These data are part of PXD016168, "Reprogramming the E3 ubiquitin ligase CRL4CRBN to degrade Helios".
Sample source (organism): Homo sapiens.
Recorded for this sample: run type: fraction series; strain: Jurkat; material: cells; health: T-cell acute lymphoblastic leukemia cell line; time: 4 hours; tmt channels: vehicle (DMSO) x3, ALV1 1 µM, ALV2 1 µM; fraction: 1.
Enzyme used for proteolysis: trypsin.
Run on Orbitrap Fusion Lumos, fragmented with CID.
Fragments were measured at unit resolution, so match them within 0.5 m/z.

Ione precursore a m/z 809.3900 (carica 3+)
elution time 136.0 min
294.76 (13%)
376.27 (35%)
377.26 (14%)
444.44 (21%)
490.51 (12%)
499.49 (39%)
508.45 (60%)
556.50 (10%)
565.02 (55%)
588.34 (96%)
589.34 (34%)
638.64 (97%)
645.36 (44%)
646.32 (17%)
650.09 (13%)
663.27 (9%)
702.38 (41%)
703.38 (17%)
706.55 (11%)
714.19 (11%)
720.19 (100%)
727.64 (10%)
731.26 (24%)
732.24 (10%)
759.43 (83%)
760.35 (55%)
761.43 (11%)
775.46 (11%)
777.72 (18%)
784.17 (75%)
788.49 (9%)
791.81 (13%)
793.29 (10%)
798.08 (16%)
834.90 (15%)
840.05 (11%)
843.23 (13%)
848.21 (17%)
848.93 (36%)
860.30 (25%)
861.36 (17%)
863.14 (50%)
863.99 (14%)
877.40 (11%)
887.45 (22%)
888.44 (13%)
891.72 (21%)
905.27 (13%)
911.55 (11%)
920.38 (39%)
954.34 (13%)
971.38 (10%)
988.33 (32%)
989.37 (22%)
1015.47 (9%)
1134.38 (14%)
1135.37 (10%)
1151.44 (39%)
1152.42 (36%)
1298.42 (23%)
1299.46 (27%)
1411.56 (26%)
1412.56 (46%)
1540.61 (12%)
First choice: IDC[Carbamidomethyl]DNLEQYFIQQGGGPDK[TMT6plex] (confident)
Chemical formula: C102[13C]4H161N26[15N]O36S; Calculated mass: 2425.1423 Da; Precursor error: +2.4 ppm; Intensity explained: 74%; Protein match: ATP-dependent RNA helicase DDX1 (DDX1, Q92499); Observed mass: 2425.148 Da
Annotated peaks:
294.76 (13%) "y3^2"
376.27 (35%) "y1"
377.26 (14%) "unknown"
444.44 (21%) "y7^2"
490.51 (12%) "unknown"
499.49 (39%) "unknown"
508.45 (60%) "y8^2"
556.50 (10%) "unknown"
565.02 (55%) "y9^2"
588.34 (96%) "y3"
589.34 (34%) "y3 isotope"
638.64 (97%) "y10^2"
645.36 (44%) "y4"
646.32 (17%) "y4 isotope"
650.09 (13%) "b10^2"
663.27 (9%) "unknown"
702.38 (41%) "y5"
703.38 (17%) "y5 isotope"
706.55 (11%) "b11^2"
714.19 (11%) "b6-17"
720.19 (100%) "y11^2"
727.64 (10%) "unknown"
731.26 (24%) "b6"
732.24 (10%) "b6 isotope"
759.43 (83%) "y6"
760.35 (55%) "unknown"
761.43 (11%) "unknown"
775.46 (11%) "unknown"
777.72 (18%) "unknown"
784.17 (75%) "y12^2"
788.49 (9%) "unknown"
791.81 (13%) "unknown"
793.29 (10%) "unknown"
798.08 (16%) "unknown"
834.90 (15%) "unknown"
840.05 (11%) "unknown"
843.23 (13%) "b7-17"
848.21 (17%) "unknown"
848.93 (36%) "y13^2"
860.30 (25%) "b7"
861.36 (17%) "b7 isotope"
863.14 (50%) "b14^2"
863.99 (14%) "unknown"
877.40 (11%) "unknown"
887.45 (22%) "y7"
888.44 (13%) "y7 isotope"
891.72 (21%) "b15^2"
905.27 (13%) "y14^2"
911.55 (11%) "unknown"
920.38 (39%) "b16^2"
954.34 (13%) "unknown"
971.38 (10%) "b8-17"
988.33 (32%) "b8"
989.37 (22%) "b8 isotope"
1015.47 (9%) "y8"
1134.38 (14%) "b9-17"
1135.37 (10%) "b9-17 isotope"
1151.44 (39%) "b9"
1152.42 (36%) "unknown"
1298.42 (23%) "b10"
1299.46 (27%) "unknown"
1411.56 (26%) "b11"
1412.56 (46%) "unknown"
1540.61 (12%) "unknown"